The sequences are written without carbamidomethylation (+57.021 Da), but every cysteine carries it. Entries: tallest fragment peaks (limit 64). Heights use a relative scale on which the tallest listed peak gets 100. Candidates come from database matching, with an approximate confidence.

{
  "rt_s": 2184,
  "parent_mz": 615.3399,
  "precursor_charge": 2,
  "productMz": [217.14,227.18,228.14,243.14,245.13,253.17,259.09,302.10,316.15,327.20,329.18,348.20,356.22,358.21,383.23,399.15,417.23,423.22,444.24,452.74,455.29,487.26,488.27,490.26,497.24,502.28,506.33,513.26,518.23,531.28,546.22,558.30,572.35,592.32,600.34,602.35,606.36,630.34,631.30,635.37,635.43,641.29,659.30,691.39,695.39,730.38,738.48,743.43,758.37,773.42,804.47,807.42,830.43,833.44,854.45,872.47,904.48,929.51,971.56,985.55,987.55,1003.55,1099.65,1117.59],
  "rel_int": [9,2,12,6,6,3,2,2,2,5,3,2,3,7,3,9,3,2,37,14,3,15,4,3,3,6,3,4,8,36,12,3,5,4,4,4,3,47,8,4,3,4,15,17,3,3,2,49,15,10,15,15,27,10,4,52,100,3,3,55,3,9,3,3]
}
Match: MILEIVSPEAK [secure]
PTMs: none
Elemental formula: C55H96N12O17S
Theoretical neutral mass: 1228.6737 Da
Share of listed intensity explained: 47%
Bonds covered: 6 of 10
Neutral mass: 1228.665 Da
Peaks accounted for: a2 (217.14), IL internal (227.18), LE internal (243.14), b2 (245.13), y3-H2O (329.18), b3 (358.21), y4 (444.24), LEIV internal (455.29), b4 (487.26), y5-H2O (513.26), y5 (531.28), a5 (572.35), b5 (600.34), y6 (630.34), y7 (743.43), y8-H2O (854.45), y8 (872.47), y9 (985.55)
Probably mixed in: INVPGDEFLVK [z=2] - b2 (228.14), b3 (327.20), y4 (506.33), y5 (635.37), y7 (807.42), y8 (904.48), y9 (1003.55), y10 (1117.59)

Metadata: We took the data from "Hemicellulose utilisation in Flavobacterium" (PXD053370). Sample organism: Flavobacterium sp. F52. Whole-cell proteomics of Flavobacterium strains grown on xyloglucan versus glucose as sole carbon source to identify the machinery for xyloglucan utilisation. Triplicate cultures were compared by label-free quantification, revealing an induced polysaccharide utilisation locus (XyGUL). The sample: material: whole cells; medium: minimal A medium with glucose. For digestion, trypsin was used. MS used: Orbitrap Fusion.